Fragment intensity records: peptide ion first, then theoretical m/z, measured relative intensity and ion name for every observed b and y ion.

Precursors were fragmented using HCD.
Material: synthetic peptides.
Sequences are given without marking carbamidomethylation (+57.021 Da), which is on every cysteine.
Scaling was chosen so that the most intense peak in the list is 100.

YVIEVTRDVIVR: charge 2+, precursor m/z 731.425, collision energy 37
175.119|100(y1) 263.139|78(b2) 274.187|10(y2) 376.223|13(b3) 387.271|7(y3)
479.296|34(y8++) 486.340|69(y4) 505.266|13(b4) 543.817|5(y9++) 600.359|16(y10++)
601.367|19(y5) 649.893|10(y11++) 858.516|4(y7) 861.483|6(b7) 976.510|51(b8)
1075.578|21(b9) 1086.627|7(y9) 1188.662|27(b10) 1199.711|5(y10) 1287.731|22(b11)

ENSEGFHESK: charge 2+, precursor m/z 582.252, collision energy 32
147.113|29(y1) 234.145|59(y2) 244.093|31(b2) 363.187|28(y3) 460.709|22(y8++)
500.246|29(y4) 517.731|21(y9++) 647.315|26(y5) 704.336|100(y6) 833.379|24(y7)
920.411|83(y8)

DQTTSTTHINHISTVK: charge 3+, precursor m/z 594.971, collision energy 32
147.113|19(y1) 244.093|68(b2) 246.181|8(y2) 342.706|2(y6++) 345.140|9(b3)
347.229|10(y3) 399.727|2(y7++) 434.261|24(y4) 456.269|3(y8++) 524.799|20(y9++)
547.345|9(y5) 575.322|11(y10++) 625.846|20(y11++) 669.362|55(y12++) 684.404|8(y6)
719.886|62(y13++) 770.410|100(y14++) 798.447|29(y7) 911.531|18(y8) 1048.590|11(y9)
1149.637|6(y10) 1250.685|2(y11) 1337.717|2(y12)

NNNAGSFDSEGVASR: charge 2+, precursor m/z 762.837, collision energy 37
175.119|26(y1) 229.093|89(b2) 262.151|18(y2) 333.188|37(y3) 343.136|42(b3)
414.173|16(b4) 432.257|7(y4) 471.195|1(b5) 489.278|62(y5) 618.321|16(y6)
705.353|100(y7) 820.380|47(y8) 967.448|39(y9) 1054.480|29(y10) 1111.501|79(y11)
1182.539|32(y12) 1296.582|14(y13)

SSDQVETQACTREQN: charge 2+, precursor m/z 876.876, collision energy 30
133.061|8(y1) 175.071|11(b2) 261.119|6(y2) 290.098|11(b3) 390.162|7(y3)
418.157|62(b4) 517.225|38(b5) 546.263|18(y4) 646.268|13(b6) 647.311|25(y5)
746.820|3(b13++) 747.316|7(b7) 807.341|51(y6) 875.374|6(b8) 878.378|70(y7)
946.411|8(b9) 1006.437|48(y8) 1107.485|76(y9) 1236.527|100(y10) 1335.596|28(y11)
1363.591|6(b12) 1492.633|5(b13)

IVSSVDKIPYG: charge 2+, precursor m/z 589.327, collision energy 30
213.160|100(b2) 239.103|18(y2) 300.192|12(b3) 336.155|93(y3) 387.224|5(b4)
449.239|12(y4) 577.334|6(y5) 601.319|6(b6) 692.361|18(y6) 729.414|20(b7)
791.430|9(y7) 842.498|44(b8) 878.462|8(y8) 965.494|48(y9) 1064.562|7(y10)